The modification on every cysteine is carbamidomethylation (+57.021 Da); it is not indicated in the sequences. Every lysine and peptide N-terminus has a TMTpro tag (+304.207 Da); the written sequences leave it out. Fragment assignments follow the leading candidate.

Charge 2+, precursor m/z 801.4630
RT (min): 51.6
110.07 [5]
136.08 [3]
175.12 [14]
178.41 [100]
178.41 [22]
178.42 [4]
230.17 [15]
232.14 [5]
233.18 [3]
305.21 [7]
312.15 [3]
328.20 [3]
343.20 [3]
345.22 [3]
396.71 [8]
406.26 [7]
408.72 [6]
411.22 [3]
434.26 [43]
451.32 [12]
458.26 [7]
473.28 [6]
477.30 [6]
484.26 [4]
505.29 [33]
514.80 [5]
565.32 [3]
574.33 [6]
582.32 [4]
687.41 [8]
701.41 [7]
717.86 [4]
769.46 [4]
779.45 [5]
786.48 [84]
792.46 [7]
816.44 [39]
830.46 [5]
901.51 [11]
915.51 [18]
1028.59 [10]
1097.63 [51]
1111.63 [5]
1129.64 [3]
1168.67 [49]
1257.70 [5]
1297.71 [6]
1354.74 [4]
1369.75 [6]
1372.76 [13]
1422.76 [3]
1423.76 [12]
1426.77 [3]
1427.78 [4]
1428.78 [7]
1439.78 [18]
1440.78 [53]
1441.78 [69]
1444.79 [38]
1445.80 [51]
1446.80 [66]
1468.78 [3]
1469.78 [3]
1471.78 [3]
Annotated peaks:
mz,ion
175.12,y1
232.14,y2
305.21,tag ion
312.15,PVD internal
328.20,y3-NH3
343.20,LTQ internal
345.22,y3
406.26,a1
411.22,PVDV internal
434.26,b1
473.28,y4
477.30,a2
505.29,b2
574.33,y5
687.41,y6
701.41,b4
769.46,y7-NH3
786.48,y7
792.46,precursor-H2O++
816.44,b5
901.51,y8
915.51,b6
1028.59,b7
1097.63,y10
1111.63,b8-H2O
1129.64,b8
1168.67,y11
1257.70,b9
Assignment: EAPVDVLTQIGR
Match probability: 99%
PTMs: only the fixed ones
Chemical formula: C64[13C]7H121N17[15N]2O22
Calculated monoisotopic mass: 1600.9109 Da
Precursor mass error: +0.3 ppm
Intensity explained: 43%
Cleavages seen: 10 of 11
Protein: Voltage-gated monoatomic cation channel TMEM109 (TMEM109, Q9BVC6)
Location: 48-59
Species: Homo sapiens
Precursor neutral mass: 1600.911 Da
Order not shown by the fragments: P3-V4

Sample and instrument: Source species: Homo sapiens. For digestion, trypsin was used. Spectra were recorded on Orbitrap Fusion Lumos using HCD fragmentation.